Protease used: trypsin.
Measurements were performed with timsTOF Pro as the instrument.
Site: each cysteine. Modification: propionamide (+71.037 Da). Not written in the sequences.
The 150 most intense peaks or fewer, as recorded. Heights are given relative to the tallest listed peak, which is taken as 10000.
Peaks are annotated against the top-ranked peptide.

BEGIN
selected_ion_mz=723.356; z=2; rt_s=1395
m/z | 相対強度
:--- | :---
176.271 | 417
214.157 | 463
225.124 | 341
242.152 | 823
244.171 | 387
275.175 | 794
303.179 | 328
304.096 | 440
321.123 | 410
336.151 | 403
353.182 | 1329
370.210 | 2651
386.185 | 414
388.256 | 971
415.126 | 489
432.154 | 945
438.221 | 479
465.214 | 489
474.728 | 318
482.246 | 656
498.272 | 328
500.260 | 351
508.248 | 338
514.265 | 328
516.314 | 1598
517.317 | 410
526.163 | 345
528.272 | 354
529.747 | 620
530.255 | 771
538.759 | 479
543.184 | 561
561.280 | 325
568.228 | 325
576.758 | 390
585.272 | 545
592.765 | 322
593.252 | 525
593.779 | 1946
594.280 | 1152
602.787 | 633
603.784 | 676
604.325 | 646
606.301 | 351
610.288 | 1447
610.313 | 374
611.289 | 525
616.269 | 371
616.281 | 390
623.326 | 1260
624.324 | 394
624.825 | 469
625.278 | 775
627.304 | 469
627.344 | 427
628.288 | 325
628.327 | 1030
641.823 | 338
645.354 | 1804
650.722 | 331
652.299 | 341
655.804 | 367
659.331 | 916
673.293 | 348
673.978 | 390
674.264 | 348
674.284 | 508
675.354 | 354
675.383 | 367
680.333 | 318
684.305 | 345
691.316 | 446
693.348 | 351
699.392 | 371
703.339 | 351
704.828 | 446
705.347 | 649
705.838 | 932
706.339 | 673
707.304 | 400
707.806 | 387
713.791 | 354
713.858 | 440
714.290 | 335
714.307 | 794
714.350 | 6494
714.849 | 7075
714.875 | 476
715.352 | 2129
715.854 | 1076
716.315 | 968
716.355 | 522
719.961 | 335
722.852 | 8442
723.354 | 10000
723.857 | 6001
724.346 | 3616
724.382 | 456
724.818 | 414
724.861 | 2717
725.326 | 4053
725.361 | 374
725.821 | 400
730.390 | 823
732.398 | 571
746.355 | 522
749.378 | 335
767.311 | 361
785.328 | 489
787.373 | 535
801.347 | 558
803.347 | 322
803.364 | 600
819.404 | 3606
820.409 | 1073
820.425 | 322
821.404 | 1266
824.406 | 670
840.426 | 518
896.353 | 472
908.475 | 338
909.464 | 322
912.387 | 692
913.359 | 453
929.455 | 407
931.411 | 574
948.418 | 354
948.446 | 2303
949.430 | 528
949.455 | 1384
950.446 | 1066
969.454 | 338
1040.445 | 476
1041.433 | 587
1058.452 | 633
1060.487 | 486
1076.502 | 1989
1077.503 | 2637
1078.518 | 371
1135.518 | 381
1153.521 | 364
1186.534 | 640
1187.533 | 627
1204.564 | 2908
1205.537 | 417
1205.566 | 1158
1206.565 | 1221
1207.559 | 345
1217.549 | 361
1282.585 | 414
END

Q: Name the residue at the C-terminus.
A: Lysine, K.

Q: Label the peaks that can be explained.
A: 214.16 = a2+ | 225.12 = b2-NH3+ | 242.15 = b2+ | 275.18 = y2+ | 304.10 = internal-EC | 353.18 = b3-NH3+ | 370.21 = b3+ | 388.26 = y3+ | 432.15 = internal-QEC | 474.73 = y7++ | 498.27 = b4+ | 516.31 = y4+ | 517.32 = y4+ isotope | 529.75 = y8-H2O++ | 538.76 = y8++ | 593.78 = y9-H2O++ | 594.28 = y9-H2O++ isotope | 602.79 = y9++ | 610.29 = b5-NH3+ | 611.29 = b5-NH3+ isotope | 627.30 = b5+ | 627.34 = y5-H2O+ | 628.33 = y5-NH3+ | 645.35 = y5+ | 659.33 = y10++ | 714.35 = precursor-H2O++ | 714.85 = precursor-NH3++ | 715.35 = precursor-NH3++ isotope | 715.85 = precursor-NH3++ 2nd isotope | 716.36 = precursor-NH3++ 3rd isotope | 723.35 = precursor++ | 723.86 = precursor++ isotope | 801.35 = b6+ | 819.40 = y6+ | 820.41 = y6+ isotope | 912.39 = b7-H2O+ | 913.36 = b7-NH3+ | 931.41 = y7-NH3+ | 948.45 = y7+ | 949.46 = y7+ isotope | 1040.45 = b8-H2O+ | 1041.43 = b8-NH3+ | 1058.45 = b8+ | 1076.50 = y8+ | 1077.50 = y8+ isotope | 1153.52 = b9-H2O+ | 1186.53 = y9-H2O+ | 1187.53 = y9-H2O+ isotope | 1204.56 = y9+ | 1205.57 = y9+ isotope | 1206.57 = y9+ 2nd isotope | 1207.56 = y9+ 3rd isotope | 1282.59 = b10-NH3+

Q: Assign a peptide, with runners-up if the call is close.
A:
1) QLQQECEQLQK	very high

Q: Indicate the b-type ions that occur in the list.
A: b2, b3, b4, b5, b6 and b8.

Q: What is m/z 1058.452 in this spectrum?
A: The ion b8+ accounts for m/z 1058.452: the first 8 residues (QLQQECEQ), charge 1+.

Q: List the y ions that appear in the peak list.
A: y2, y3, y4, y5, y6, y7, y8, y9 and y10.